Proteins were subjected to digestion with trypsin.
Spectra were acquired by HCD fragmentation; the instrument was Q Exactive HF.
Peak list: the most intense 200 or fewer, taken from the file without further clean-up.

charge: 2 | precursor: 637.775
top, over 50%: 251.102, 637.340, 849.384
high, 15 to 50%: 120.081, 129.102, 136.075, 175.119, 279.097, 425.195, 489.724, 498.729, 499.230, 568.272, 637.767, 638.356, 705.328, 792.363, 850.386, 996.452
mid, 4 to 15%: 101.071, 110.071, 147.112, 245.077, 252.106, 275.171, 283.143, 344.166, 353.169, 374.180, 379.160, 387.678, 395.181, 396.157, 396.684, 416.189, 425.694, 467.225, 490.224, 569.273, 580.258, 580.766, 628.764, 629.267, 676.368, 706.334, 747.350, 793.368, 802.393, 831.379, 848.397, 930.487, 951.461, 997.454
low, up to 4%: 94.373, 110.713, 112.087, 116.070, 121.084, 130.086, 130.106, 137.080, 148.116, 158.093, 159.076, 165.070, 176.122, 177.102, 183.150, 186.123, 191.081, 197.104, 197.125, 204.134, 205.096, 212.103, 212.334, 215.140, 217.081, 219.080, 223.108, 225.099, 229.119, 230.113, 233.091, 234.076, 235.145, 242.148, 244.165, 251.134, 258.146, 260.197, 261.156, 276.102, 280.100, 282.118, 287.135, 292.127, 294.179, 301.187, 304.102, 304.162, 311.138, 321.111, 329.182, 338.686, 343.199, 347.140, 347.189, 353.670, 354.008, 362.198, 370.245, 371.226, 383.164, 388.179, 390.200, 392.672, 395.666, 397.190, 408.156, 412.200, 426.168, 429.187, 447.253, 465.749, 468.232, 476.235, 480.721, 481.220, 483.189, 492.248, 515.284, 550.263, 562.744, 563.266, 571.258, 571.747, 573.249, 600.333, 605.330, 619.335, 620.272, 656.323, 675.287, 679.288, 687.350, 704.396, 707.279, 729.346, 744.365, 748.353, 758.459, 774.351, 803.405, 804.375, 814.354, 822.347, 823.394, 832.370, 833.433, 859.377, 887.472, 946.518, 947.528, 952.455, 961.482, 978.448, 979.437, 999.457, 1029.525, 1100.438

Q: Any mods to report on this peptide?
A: No, none.

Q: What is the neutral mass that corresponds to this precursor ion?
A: 1273.535 Da; that is (m/z − 1.00728) times 2.

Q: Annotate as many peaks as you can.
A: 110.071 -> immonium H, 112.087 -> immonium R-NH3, 120.081 -> immonium F, 121.084 -> immonium F isotope, 136.075 -> immonium Y, 137.080 -> immonium Y isotope, 158.093 -> y1-NH3, 175.119 -> y1, 176.122 -> y1 isotope, 177.102 -> FG-CO internal, 197.104 -> SH-CO internal, 205.096 -> FG internal, 225.099 -> SH internal, 251.102 -> a2, 252.106 -> a2 isotope, 279.097 -> b2, 280.100 -> b2 isotope, 282.118 -> GSH internal, 283.143 -> YF-CO internal, 287.135 -> y2-NH3, 292.127 -> FGS internal, 304.162 -> y2, 311.138 -> YF internal, 344.166 -> y5-H2O²⁺, 353.169 -> y5²⁺, 353.670 -> y5²⁺ isotope, 383.164 -> GSHT internal, 387.678 -> y6-H2O²⁺, 388.179 -> y6-H2O²⁺ isotope, 395.666 -> b7-H2O²⁺, 396.684 -> y6²⁺, 397.190 -> y6²⁺ isotope, 408.156 -> b3-H2O, 416.189 -> y7-H2O²⁺, 425.195 -> y7²⁺, 425.694 -> y7²⁺ isotope, 426.168 -> b3, 429.187 -> FGSH internal, 467.225 -> y3, 468.232 -> y3 isotope, 483.189 -> b4, 489.724 -> y8-H2O²⁺, 490.224 -> y8-H2O²⁺ isotope, 498.729 -> y8²⁺, 499.230 -> y8²⁺ isotope, 550.263 -> y4-H2O, 568.272 -> y4, 569.273 -> y4 isotope, 571.258 -> y9-H2O²⁺, 571.747 -> y9-NH3²⁺, 580.258 -> y9²⁺, 628.764 -> precursor-H2O²⁺, 629.267 -> precursor-H2O²⁺ isotope, 705.328 -> y5, 706.334 -> y5 isotope, 707.279 -> b6, 774.351 -> y6-H2O, 792.363 -> y6, 793.368 -> y6 isotope, 831.379 -> y7-H2O, 849.384 -> y7, 850.386 -> y7 isotope, 978.448 -> y8-H2O, 996.452 -> y8, 997.454 -> y8 isotope, 1100.438 -> b9

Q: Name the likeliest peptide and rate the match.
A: DYFGSHTYER
How sure: confident, 99%
Could also be: none found
Likely interfering peptide: KYAEIAM[+15.9949]QITPSSEAEK (3+), giving 147.112 -> y1, 347.189 -> y3, 476.235 -> y4, 492.248 -> b4, 563.266 -> y5, 605.330 -> b5, 676.368 -> b6, 747.350 -> y7, 848.397 -> y8, 951.461 -> b8, 961.482 -> y9